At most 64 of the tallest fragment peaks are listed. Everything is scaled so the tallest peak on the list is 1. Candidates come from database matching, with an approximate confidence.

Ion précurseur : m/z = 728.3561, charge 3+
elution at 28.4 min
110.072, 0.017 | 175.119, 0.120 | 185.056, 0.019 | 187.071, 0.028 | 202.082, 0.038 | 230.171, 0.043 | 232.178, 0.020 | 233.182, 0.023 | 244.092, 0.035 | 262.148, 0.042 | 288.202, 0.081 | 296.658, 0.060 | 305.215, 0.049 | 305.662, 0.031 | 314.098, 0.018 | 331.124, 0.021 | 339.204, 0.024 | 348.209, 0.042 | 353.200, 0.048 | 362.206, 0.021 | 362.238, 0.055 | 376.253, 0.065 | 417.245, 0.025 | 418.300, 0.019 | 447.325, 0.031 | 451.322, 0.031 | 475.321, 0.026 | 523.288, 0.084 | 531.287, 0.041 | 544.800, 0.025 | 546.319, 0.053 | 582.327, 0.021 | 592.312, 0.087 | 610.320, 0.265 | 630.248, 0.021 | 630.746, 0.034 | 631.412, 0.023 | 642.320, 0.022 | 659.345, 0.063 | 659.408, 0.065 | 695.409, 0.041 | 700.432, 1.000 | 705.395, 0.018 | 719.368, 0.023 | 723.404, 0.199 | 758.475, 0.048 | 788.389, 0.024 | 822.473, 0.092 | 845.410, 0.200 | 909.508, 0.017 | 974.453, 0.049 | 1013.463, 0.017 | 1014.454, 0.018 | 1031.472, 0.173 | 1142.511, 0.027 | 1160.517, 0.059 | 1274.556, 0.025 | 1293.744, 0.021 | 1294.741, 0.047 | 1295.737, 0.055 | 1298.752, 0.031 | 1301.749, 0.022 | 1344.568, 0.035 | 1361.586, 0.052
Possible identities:
1) [TMTpro]-AM[Oxidation]SLVSNEGEGEQNEIR [very high, 99%]
Monoisotopic mass: 2182.0497 Da
Error: -1.5 ppm
Matched intensity: 55%
Cleavages seen: 16 of 16
Neutral mass: 2182.046 Da
Order taken from the database: none
Peak assignments: 175.12: y1, 288.20: y2, 417.25: y3, 531.29: y4, 659.35: y5, 788.39: y6, 845.41: y7, 974.45: y8, 1031.47: y9, 1160.52: y10, 1274.56: y11, 1361.59: y12, 376.25: b1, 523.29: b2, 610.32: b3, 723.40: b4, 822.47: b5, 909.51: b6, 642.32: y5-17, 1013.46: y9-18, 1014.45: y9-17, 1142.51: y10-18, 1344.57: y12-17, 546.32: b3-64, 592.31: b3-18, 659.41: b4-64, 705.40: b4-18, 758.48: b5-64, 582.33: a3, 695.41: a4, 187.07: internal-EG, 202.08: internal-SN, 244.09: internal-NE, 331.12: internal-SNE, 305.22: whole tag

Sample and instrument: The sample comes from Homo sapiens. Experimental condition: material: cells. The peptides result from digestion with trypsin. Note that fragmentation was by HCD.